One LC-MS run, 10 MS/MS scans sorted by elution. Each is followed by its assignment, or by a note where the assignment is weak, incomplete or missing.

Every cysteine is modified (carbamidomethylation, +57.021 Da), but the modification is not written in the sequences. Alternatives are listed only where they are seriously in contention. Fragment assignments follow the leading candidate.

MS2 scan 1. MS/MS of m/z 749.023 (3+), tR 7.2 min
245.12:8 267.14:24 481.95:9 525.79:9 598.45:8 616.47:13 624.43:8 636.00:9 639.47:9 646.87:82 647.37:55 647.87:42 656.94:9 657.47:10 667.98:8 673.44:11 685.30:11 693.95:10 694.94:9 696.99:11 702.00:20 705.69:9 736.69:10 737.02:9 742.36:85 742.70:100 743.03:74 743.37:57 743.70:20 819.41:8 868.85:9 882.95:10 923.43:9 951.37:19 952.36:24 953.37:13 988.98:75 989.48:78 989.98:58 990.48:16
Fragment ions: 245.12 = b2, 267.14 = y2, 598.45 = y11++, 646.87 = y12++ or b11++, 743.03 = p-H2O+++
Sequences that fit:
#1 DEILDFGYPQNSETGALKTF - more likely than not, 75%
Neutral mass: 2244.047 Da

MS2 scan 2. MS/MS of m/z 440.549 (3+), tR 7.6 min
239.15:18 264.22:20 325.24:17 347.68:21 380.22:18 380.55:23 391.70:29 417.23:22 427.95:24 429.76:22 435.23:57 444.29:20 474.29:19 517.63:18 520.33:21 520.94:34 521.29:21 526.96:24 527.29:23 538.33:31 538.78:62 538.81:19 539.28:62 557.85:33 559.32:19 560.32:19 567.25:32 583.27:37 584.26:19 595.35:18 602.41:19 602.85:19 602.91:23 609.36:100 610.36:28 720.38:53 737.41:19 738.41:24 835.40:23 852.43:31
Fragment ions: 380.55 = b10+++, 391.70 = b7++, 520.33 = y4-H2O, 521.29 = y4-NH3, 538.33 = y4, 538.78 = y9++, 583.27 = b5, 602.91 = y10++, 609.36 = y5, 610.36 = y5 isotope, 737.41 = y6, 835.40 = y7-NH3, 852.43 = y7
Sequences that fit:
#1 DKSHDQAVRTY - highly likely, 95%
Modifications: none
Monoisotopic mass: 1318.6266 Da
Backbone bonds with an ion: 7 of 10
Source protein: Leukotriene A-4 hydrolase (LTA4H, P09960)
Neutral mass: 1318.625 Da
Residues the ladder does not order: S3-H4, V8-T10

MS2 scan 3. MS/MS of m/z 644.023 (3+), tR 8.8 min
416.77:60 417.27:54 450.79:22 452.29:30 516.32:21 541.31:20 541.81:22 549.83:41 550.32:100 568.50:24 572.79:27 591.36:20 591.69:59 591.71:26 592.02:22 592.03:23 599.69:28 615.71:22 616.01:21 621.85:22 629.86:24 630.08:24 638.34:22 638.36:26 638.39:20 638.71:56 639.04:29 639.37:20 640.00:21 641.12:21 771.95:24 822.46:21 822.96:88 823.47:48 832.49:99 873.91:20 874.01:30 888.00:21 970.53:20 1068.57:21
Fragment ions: none
Sequences that fit: no reliable match
Neutral mass: 1929.047 Da

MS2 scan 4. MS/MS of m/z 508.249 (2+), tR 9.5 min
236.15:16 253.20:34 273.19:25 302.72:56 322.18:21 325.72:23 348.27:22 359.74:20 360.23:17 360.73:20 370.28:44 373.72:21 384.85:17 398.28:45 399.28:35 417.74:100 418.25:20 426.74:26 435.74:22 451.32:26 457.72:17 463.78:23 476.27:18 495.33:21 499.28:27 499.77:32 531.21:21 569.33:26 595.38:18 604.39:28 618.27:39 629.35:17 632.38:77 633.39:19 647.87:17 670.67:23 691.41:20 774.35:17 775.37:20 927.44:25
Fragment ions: 398.28 = b4, 417.74 = b8++, 495.33 = b5, 499.28 = p-H2O++, 618.27 = y5, 632.38 = b6, 633.39 = b6 isotope, 774.35 = y6, 927.44 = y8-NH3
Sequences that fit:
#1 AGLRPHSDY - highly likely, 95%
Modifications: none
Monoisotopic mass: 1014.4883 Da
Backbone bonds with an ion: 5 of 8
Source protein: Golgi reassembly-stacking protein 2 (GORASP2, Q9H8Y8)
Neutral mass: 1014.483 Da
Residues the ladder does not order: A1-L3, S7-D8

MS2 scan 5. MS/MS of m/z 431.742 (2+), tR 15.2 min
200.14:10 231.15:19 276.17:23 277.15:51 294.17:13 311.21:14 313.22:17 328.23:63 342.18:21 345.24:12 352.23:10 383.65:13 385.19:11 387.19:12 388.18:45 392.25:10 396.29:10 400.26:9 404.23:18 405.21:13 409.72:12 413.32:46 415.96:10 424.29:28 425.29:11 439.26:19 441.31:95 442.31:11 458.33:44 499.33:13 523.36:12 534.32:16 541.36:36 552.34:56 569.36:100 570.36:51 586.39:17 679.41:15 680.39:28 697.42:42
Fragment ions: 200.14 = b2, 276.17 = y2-H2O, 294.17 = y2, 311.21 = b3-NH3, 328.23 = b3, 404.23 = y3-H2O, 424.29 = b4-NH3, 425.29 = b4-NH3 isotope, 441.31 = b4, 442.31 = b4 isotope, 569.36 = b5, 679.41 = b6-H2O, 680.39 = b6-NH3, 697.42 = b6
Sequences that fit:
#1 KAQIQQF - highly likely, 90%
Modifications: none
Monoisotopic mass: 861.4709 Da
Backbone bonds with an ion: 5 of 6
Source protein: Kinectin (KTN1, Q86UP2)
Neutral mass: 861.469 Da
Residues the ladder does not order: K1-A2

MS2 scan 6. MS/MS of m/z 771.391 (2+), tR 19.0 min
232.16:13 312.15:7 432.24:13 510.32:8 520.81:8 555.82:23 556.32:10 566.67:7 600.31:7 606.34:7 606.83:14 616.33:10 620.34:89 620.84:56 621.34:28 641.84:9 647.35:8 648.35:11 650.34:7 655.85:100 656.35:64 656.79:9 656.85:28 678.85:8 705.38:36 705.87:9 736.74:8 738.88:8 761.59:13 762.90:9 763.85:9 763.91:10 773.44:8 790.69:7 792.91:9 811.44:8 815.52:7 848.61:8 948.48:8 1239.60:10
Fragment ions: none
Sequences that fit: not identified
Neutral mass: 1540.767 Da

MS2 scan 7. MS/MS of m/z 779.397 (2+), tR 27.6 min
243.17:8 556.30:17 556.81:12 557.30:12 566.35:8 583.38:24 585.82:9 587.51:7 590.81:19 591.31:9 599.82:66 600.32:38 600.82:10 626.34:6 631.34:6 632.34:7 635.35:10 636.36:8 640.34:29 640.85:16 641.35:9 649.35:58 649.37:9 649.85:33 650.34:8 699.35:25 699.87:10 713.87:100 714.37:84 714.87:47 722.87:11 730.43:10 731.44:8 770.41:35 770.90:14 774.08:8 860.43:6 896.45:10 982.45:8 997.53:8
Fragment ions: 243.17 = y2-H2O, 556.30 = b10++, 566.35 = b6-NH3, 583.38 = b6, 599.82 = b11++, 649.35 = b12++, 699.35 = y6, 713.87 = b13++, 730.43 = b7, 770.41 = p-H2O++
Sequences that fit:
#1 GGLQKVFEHDSVEL - almost certain, 98%
Modifications: none
Monoisotopic mass: 1556.7835 Da
Backbone bonds with an ion: 7 of 13
Source protein: S-formylglutathione hydrolase (ESD, P10768)
Neutral mass: 1556.779 Da
Residues the ladder does not order: G1-V6, H9-D10

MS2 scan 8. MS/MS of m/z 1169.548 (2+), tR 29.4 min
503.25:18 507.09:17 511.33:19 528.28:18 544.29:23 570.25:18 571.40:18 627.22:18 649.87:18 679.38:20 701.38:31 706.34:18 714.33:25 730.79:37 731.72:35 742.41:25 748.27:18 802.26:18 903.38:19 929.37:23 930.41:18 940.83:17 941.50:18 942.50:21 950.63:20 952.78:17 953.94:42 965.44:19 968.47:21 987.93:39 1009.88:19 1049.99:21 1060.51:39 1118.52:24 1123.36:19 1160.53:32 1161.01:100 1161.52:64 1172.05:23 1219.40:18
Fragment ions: none
Sequences that fit: unassigned
Neutral mass: 2337.081 Da

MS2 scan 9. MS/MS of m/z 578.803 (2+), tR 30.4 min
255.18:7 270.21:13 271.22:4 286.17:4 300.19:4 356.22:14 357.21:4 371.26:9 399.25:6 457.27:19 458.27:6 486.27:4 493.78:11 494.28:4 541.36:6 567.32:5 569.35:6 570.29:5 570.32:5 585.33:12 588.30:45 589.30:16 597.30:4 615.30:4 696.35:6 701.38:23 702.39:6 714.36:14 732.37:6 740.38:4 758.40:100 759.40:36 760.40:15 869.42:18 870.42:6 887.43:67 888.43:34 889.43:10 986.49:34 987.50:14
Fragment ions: 255.18 = y2, 270.21 = b3, 356.22 = y3, 357.21 = y3 isotope, 371.26 = a4, 399.25 = b4, 457.27 = y4, 458.27 = y4 isotope, 493.78 = y9++, 569.35 = b6, 588.30 = y5, 589.30 = y5 isotope, 701.38 = y6, 702.39 = y6 isotope, 740.38 = y7-H2O, 758.40 = y7, 759.40 = y7 isotope, 869.42 = y8-H2O, 870.42 = y8-H2O isotope, 887.43 = y8, 888.43 = y8 isotope, 986.49 = y9, 987.50 = y9 isotope
Sequences that fit:
#1 GIVEGLMTTVH - highly likely, 90%
Modifications: none
Monoisotopic mass: 1155.5958 Da
Backbone bonds with an ion: 8 of 10
Neutral mass: 1155.591 Da
Residues the ladder does not order: G1-I2, V10-H11

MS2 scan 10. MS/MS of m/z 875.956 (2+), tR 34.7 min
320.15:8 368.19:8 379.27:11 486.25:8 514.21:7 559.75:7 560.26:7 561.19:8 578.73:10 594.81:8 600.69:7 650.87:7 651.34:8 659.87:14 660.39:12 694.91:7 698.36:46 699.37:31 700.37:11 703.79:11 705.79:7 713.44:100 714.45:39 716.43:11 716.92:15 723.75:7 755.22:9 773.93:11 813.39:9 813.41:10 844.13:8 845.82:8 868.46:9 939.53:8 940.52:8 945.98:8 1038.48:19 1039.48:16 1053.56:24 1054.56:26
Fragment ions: 320.15 = y2, 486.25 = y4-H2O, 659.87 = b13++, 698.36 = y6, 713.44 = b7, 714.45 = b7 isotope, 716.43 = b14++, 939.53 = b9, 1038.48 = y9, 1039.48 = y9 isotope, 1053.56 = b10
Sequences that fit:
#1 TSRLAALPENPPAIDW - highly likely, 90%
Modifications: none
Monoisotopic mass: 1749.9050 Da
Backbone bonds with an ion: 5 of 15
Source protein: ATP synthase peripheral stalk subunit d, mitochondrial (ATP5PD, O75947)
Neutral mass: 1749.897 Da
Residues the ladder does not order: T1-L7, P8-E9, P11-A13, D15-W16

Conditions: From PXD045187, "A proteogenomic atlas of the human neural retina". The biological material was derived from Homo sapiens. The digest was prepared with chymotrypsin. Source instrument: timsTOF Pro 2. Fragment m/z values are accurate only to about 0.5.